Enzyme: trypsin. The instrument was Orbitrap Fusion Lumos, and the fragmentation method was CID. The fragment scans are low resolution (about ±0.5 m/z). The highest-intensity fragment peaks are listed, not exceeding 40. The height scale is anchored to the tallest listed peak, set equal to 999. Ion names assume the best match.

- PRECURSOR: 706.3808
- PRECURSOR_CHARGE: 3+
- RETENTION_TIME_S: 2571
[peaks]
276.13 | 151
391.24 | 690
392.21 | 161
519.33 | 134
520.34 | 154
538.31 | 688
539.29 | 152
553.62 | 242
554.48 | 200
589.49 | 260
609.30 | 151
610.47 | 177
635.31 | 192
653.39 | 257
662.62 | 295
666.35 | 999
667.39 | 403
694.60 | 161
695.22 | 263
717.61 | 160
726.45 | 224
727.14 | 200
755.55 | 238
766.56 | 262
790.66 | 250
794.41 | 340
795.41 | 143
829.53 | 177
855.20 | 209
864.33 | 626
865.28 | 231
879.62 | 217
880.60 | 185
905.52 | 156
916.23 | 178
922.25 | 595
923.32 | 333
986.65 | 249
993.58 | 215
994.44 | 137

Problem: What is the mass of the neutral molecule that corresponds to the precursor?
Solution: With 1.00728 as the proton mass, (m/z − 1.00728) × 3 = 2116.121 Da.

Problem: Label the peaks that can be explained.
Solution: y2 +EK 276.13; y3 +D 391.24; y4 +F 538.31; y5 +A 609.30; y6 +G 666.35; y7 +Q 794.41; y9 +AQ 993.58; b7 766.56; b8 +I 879.62; b10++ +GT 519.33; b13++ +SAQ 662.62; b14++ +Q 726.45; b16++ +GA 790.66; b17++ +F 864.33; y4-H2O 520.34; b12-H2O++ 589.49; b14-H2O++ 717.61; b17-H2O++ 855.20; b6 or b13-H2O++ 653.39; y3 13C 392.21; y4 13C 539.29; y6 13C 667.39; y7 13C 795.41; y9 13C 994.44

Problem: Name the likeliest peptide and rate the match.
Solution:
- NVKPTILIGTSAQQGAFDEK [0.99]